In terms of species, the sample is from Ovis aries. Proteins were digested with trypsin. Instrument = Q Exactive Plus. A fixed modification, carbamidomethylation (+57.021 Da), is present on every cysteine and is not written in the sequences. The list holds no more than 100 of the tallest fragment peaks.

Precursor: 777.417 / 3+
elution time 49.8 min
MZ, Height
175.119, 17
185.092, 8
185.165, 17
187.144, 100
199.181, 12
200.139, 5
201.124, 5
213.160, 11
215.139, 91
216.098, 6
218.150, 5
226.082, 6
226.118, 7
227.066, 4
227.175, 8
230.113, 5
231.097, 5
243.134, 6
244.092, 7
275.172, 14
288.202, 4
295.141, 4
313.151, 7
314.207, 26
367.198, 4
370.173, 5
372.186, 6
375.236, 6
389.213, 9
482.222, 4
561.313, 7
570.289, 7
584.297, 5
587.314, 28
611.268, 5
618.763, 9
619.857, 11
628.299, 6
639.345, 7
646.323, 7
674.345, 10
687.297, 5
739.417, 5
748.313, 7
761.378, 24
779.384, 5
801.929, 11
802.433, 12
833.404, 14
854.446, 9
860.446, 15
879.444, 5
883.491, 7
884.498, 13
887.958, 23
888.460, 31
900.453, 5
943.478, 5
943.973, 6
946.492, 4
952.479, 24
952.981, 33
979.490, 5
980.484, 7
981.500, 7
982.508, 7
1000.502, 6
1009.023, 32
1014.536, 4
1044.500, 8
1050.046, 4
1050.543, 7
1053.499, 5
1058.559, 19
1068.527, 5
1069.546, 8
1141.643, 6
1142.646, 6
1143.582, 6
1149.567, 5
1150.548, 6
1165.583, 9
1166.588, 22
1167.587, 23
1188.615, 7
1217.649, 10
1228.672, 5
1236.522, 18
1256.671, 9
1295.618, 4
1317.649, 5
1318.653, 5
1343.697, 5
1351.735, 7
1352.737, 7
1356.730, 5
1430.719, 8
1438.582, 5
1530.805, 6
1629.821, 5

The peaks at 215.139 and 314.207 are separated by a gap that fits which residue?
They sit 99.068 apart, and that matches valine (V) (residue mass 99.068).

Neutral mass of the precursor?
By the relation M = (m/z − 1.00728) × 3, M is 2329.229 Da.

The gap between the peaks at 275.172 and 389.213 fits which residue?
Gap: 114.041 | Match: asparagine (N) | Residue mass: 114.043

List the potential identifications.
TLVLEGDQTRPFIVSSPTNGAK
Certainty: confident

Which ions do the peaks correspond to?
mz,ion
185.092,internal-SP
185.165,internal-LV-CO
187.144,a2
200.139,y2-H2O
201.124,y2-NH3
213.160,internal-LV
215.139,b2
216.098,internal-TN
218.150,y2
230.113,internal-QT
243.134,internal-LE
244.092,internal-DQ
275.172,y3
295.141,internal-PTN-H2O
313.151,internal-PTN
314.207,b3
370.173,internal-PTNG
372.186,y4-NH3
389.213,y4
570.289,y6-NH3
587.314,y6
674.345,y7
761.378,y8
801.929,y15 2+
802.433,y15 2+ isotope
860.446,y9
879.444,y17-NH3 2+
887.958,y17 2+
888.460,y17 2+ isotope
943.478,y18-H2O 2+
943.973,y18-NH3 2+
952.479,y18 2+
952.981,y18 2+ isotope
1000.502,y19-NH3 2+
1009.023,y19 2+
1050.046,y20-NH3 2+
1050.543,y20-NH3 2+ isotope
1058.559,y20 2+
1217.649,y12
1356.730,y13-NH3

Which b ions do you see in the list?
b2 and b3.